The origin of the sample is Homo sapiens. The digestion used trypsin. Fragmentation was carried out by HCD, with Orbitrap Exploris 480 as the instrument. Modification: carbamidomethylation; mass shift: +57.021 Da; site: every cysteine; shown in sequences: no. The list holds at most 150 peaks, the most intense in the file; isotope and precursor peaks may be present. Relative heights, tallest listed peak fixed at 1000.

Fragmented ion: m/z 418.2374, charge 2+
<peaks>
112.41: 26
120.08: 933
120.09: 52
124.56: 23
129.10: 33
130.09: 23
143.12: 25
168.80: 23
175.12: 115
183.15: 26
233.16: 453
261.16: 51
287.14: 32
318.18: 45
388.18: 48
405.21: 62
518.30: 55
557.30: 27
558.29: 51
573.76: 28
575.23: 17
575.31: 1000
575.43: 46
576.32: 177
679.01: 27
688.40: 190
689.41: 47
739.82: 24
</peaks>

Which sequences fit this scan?
1) FLGLTER | near certain, 99%

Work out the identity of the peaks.
F immonium 120.08, y1 175.12, a2 233.16, b2 261.16, y2-NH3 287.14, b3 318.18, y3-NH3 388.18, y3 405.21, y4 518.30, y5-H2O 557.30, y5-NH3 558.29, y5 575.31, y5 M+1 576.32, y6 688.40

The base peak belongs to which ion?
The annotation at m/z 575.31 is y5, which stands for the last 5 residues (GLTER), charge 1+.